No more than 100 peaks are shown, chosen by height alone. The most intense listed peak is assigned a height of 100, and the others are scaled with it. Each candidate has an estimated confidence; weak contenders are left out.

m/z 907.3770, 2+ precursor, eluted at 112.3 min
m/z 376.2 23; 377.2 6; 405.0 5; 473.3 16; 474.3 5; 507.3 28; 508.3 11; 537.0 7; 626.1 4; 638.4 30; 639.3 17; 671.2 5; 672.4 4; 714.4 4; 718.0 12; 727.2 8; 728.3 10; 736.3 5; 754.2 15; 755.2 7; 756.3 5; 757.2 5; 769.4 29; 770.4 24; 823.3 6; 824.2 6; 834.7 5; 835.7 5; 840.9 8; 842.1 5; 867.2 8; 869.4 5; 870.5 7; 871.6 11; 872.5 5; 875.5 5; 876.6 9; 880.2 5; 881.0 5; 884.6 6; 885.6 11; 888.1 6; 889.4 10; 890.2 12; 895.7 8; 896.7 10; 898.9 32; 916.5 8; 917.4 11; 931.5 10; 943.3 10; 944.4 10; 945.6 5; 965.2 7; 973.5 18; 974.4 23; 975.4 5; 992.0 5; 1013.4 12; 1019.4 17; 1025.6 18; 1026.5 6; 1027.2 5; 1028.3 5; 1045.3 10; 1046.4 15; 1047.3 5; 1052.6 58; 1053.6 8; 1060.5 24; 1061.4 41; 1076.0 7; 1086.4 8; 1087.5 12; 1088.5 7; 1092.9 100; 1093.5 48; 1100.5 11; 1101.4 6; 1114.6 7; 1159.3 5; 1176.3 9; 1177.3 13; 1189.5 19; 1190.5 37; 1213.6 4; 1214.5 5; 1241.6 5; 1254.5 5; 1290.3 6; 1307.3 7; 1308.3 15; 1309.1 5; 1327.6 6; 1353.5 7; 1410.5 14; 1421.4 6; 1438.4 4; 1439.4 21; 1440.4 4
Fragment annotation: 376.2 is y1 +K(+229.16) | 507.3 is y2 +M | 638.4 is y3 +M | 769.4 is y4 +M | 916.5 is y5 +F | 973.5 is y6 +G | 1060.5 is y7 +S | 1189.5 is y8 +E | 405.0 is b3 +C(+57.02)DE | 754.2 is b6 +GYE | 1045.3 is b9 +SGF | 1176.3 is b10 +M | 1307.3 is b11 +M | 1438.4 is b12 +M | 736.3 is b6-H2O | 823.3 is b7-H2O | 880.2 is b8-H2O | 508.3 is y2 iso1 | 755.2 is b6 iso1
Proposed peptide: C(+57.02)DEGYESGFMMMK(+229.16)
Estimated confidence: 99%
Molecular formula: C73[13C]4H117N16[15N]O25S4
Precursor error: +0.0 ppm
Intensity explained: 22%
Protein's organism: Homo sapiens
Precursor neutral mass: 1812.739 Da

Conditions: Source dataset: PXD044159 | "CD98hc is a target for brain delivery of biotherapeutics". Sample from Homo sapiens. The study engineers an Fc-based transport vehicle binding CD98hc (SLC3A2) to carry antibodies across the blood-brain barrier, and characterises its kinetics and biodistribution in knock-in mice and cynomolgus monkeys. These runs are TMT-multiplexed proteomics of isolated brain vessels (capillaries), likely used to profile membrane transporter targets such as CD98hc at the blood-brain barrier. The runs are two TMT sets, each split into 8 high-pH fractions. Digest: trypsin. Spectra were acquired by CID fragmentation; the instrument was Orbitrap Fusion. Fragment masses are of low resolution, good to about 0.5 m/z.